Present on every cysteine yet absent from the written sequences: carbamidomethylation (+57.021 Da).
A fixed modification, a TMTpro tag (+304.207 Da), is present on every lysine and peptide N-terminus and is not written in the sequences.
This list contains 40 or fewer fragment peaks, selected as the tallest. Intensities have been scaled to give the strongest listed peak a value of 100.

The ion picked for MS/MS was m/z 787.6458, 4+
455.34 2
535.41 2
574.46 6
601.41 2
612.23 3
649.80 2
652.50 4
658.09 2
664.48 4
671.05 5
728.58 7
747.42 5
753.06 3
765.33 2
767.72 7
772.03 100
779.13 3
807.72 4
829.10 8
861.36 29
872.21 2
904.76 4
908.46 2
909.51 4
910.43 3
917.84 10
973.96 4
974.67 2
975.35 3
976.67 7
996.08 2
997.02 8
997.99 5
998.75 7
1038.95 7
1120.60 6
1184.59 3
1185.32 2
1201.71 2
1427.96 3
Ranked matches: {"M[+15.9949]SIQEYELIHQDKEDESCLR": "almost certain"}
Formula: C121[13C]14H217N31[15N]4O46S2 | Monoisotopic mass: 3146.5509 Da | Error: +1.0 ppm | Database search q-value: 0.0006 | Source protein: Phosducin (Pdc, Q9QW08) | Precursor neutral mass: 3146.554 Da | Order taken from the database: M1-I3, Q4-E5, H10-Q11, E14-D15, S17-R20
What each peak is:
455.34 2 ?
535.41 2 y4
574.46 6 ?
601.41 2 ?
612.23 3 ?
649.80 2 ?
652.50 4 b3
658.09 2 ?
664.48 4 y5
671.05 5 y8^2
728.58 7 y9^2
747.42 5 ?
753.06 3 ?
765.33 2 ?
767.72 7 ?
772.03 100 ?
779.13 3 ?
807.72 4 ?
829.10 8 b15^3
861.36 29 y11^2
872.21 2 ?
904.76 4 b12^2
908.46 2 y7
909.51 4 b5
910.43 3 b5 13C
917.84 10 y12^2
973.96 4 ?
974.67 2 ?
975.35 3 ?
976.67 7 ?
996.08 2 ?
997.02 8 ?
997.99 5 ?
998.75 7 ?
1038.95 7 y14^2
1120.60 6 ?
1184.59 3 ?
1185.32 2 ?
1201.71 2 b7
1427.96 3 b9

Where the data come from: Biological source: Mus musculus. The sample: material: retina; mixed conditions: nine mouse strains at 4, 12 and 18 months, both sexes, plus pooled carrier channel. Digestion was done with trypsin. Spectra were recorded on Orbitrap Eclipse using CID fragmentation. MS2 resolution: low (0.5 m/z tolerance).